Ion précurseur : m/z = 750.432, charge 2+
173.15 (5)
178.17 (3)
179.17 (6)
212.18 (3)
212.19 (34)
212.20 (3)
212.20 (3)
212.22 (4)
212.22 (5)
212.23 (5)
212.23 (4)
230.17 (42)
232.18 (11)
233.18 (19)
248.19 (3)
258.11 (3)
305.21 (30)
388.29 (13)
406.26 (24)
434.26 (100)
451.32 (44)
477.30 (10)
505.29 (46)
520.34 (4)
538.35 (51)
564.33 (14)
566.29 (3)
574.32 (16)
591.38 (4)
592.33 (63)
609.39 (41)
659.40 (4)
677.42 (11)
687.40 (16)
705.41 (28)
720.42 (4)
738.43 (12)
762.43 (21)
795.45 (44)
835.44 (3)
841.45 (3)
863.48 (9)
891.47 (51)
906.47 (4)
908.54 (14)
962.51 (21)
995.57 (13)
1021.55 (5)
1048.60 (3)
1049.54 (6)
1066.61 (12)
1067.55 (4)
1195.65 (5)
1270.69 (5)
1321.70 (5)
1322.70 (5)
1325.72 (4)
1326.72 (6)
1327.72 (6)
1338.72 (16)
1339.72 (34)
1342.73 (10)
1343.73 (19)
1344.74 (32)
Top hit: [TMTpro]-EASLGEASK[TMTpro] [0.99]
Explained intensity: 68%
Protein: Spectrin beta chain (Sptbn1, A6JQC5)
Annotation:
m/z 258.11: internal-GEA
m/z 305.21: intact tag
m/z 406.26: a1
m/z 434.26: b1
m/z 451.32: y1
m/z 477.30: a2
m/z 505.29: b2
m/z 520.34: y2-H2O
m/z 538.35: y2
m/z 564.33: a3
m/z 574.32: b3-H2O
m/z 591.38: y3-H2O
m/z 592.33: b3
m/z 609.39: y3
m/z 677.42: a4
m/z 687.40: b4-H2O
m/z 705.41: b4
m/z 720.42: y4-H2O
m/z 738.43: y4
m/z 762.43: b5
m/z 795.45: y5
m/z 863.48: a6
m/z 891.47: b6
m/z 908.54: y6
m/z 962.51: b7
m/z 995.57: y7
m/z 1021.55: a8
m/z 1048.60: y8-H2O
m/z 1049.54: b8
m/z 1066.61: y8

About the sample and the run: The sample material stems from Rattus norvegicus. Sample details: material: whole brain. Digestion protease: trypsin. Instrument: Orbitrap Fusion; fragmentation: HCD.